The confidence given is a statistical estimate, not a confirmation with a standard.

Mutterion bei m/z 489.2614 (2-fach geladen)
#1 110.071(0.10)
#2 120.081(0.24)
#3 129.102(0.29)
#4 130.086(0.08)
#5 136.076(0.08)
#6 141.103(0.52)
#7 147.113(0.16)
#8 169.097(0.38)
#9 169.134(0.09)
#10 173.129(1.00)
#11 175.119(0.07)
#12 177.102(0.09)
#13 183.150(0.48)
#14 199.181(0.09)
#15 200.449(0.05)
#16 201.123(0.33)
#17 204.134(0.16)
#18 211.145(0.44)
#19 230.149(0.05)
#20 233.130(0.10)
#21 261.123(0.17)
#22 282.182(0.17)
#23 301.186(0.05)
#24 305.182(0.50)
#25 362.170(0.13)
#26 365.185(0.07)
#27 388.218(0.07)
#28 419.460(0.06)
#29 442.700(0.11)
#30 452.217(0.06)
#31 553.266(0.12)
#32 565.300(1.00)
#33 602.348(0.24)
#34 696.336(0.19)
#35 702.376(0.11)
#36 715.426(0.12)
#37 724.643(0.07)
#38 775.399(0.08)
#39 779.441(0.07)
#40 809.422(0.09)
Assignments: y1-H2O at 129.10; y1-NH3 at 130.09; immonium Y at 136.08; a2 at 141.10; y1 at 147.11; b2 at 169.10; internal-PL-CO at 183.15; y2 at 204.13; internal-PL at 211.15; internal-PY-CO at 233.13; internal-PY at 261.12; b3 at 282.18; y3 at 305.18; internal-PYT at 362.17; y5 at 565.30; y6 at 696.34; y7 at 809.42
ID: APLMPYTGK
Assignment confidence: secure
PTMs: none | Elemental formula: C45H72N10O12S | Monoisotopic mass: 976.5052 Da | Error: +3.1 ppm | Backbone bonds with an ion: 6 of 8 | Residues the ladder does not order: A1-P2, P5-Y6

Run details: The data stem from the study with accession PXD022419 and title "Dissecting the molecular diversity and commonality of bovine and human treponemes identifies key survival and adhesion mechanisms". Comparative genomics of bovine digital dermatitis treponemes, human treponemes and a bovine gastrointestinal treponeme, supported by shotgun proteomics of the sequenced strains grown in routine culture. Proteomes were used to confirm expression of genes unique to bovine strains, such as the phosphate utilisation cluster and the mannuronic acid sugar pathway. Sample details: material: cell pellet. Proteolysis: trypsin. Recorded on Q Exactive.